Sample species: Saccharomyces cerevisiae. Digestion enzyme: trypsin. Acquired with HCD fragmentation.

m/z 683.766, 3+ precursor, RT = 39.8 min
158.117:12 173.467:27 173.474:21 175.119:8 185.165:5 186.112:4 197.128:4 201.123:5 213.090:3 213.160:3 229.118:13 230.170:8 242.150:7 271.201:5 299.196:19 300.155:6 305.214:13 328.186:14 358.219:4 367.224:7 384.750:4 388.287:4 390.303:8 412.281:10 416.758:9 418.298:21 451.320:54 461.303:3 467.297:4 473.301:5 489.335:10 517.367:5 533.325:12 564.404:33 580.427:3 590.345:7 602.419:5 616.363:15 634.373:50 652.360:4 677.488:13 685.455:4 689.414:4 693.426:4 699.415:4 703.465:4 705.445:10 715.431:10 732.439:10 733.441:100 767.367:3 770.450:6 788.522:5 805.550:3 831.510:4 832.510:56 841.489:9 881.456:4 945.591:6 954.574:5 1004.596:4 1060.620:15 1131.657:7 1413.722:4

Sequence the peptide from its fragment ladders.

The precursor ion (m/z 683.766, charge 3+) has a neutral mass of 2048.276 Da.

Here is the y series, read from the C-terminus and starting from water plus a proton (19.018):
y1 451.320: +432.302 = K(+304.21)
y2 564.404: +113.084 = L/I
y3 677.488: +113.084 = L/I
y4 805.550: +128.062 = Q
MH+ - last y ion: 1243.73 = a gap of unknown composition

For the b series, read from the N-terminus and start from a proton (1.007):
b1 418.298: +417.291 = L/I with the terminal +304.21
b2 533.325: +115.027 = D
b3 634.373: +101.048 = T
b4 733.441: +99.068 = V
b5 832.510: +99.069 = V
b6 945.591: +113.081 = L/I
b7 1060.620: +115.029 = D
b8 1131.657: +71.037 = A

From b 1131.657, y 805.550 and the neutral mass: 113.08 = L/I

With a calculated mass of 2048.271 Da, [iTRAQ8plex]-IDTVVLDALQLLK[iTRAQ8plex] is the matched peptide. The masses do not tell L from I, so that choice is not read from the ladders.

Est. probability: 0.99
Ions assigned: 733.441: b4 | 832.510: b5 | 451.320: y1 | 634.373: b3 | 564.404: y2 | 418.298: b1 | 1060.620: b7 | 616.363: b3-H2O | 328.186: int. VLD | 677.488: y3 | 305.214: cleaved tag | 229.118: int. LD | 533.325: b2 | 715.431: b4-H2O | 705.445: a4 | 390.303: a1 | 242.150: int. LQ | 1131.657: b8 | 945.591: b6 | 300.155: int. LDA | 185.165: int. VL-CO | 201.123: int. TV | 788.522: y4-NH3 | 805.550: y4 | 213.160: int. VL